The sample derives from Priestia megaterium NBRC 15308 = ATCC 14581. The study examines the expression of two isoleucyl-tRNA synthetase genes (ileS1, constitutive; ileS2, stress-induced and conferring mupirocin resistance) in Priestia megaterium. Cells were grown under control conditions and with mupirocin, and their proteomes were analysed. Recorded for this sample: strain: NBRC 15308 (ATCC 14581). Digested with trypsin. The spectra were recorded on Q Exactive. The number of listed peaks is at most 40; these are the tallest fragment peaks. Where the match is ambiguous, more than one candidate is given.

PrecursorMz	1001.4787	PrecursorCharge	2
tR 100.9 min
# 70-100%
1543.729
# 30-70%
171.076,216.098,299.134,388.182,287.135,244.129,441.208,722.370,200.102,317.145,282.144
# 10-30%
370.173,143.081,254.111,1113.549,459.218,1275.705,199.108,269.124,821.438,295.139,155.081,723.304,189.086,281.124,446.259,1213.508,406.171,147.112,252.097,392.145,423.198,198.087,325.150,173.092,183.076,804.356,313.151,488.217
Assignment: TSQAAPTTMYEVFEDIAK, very strong, 99%
Modifications: none; Molecular formula: C88H136N20O31S; Calculated mass: 2000.9401 Da; Precursor mass error: +1.4 ppm; Intensity explained: 67%; Cleavages seen: 9 of 17; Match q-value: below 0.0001; Protein's organism: Priestia megaterium; Neutral mass: 2000.943 Da; Stretches of unproven order: T1-S2, P6-M9, Y10-E11, F13-E14, D15-A17
Peak labels:
internal AA: 143.081
y1: 147.112
b2-H2O: 171.076
b2: 189.086
internal SQ-H2O: 198.087
internal PT: 199.108
internal QA: 200.102
internal SQ: 216.098
internal SQA-H2O: 269.124
internal SQA: 287.135
b3-H2O: 299.134
b3: 317.145
b4-H2O: 370.173
b4: 388.182
internal FED: 392.145
b5-H2O: 441.208
y4: 446.259
b5: 459.218
y6: 722.370
internal PTTMYE: 723.304
y7: 821.438
y9: 1113.549
y13: 1543.729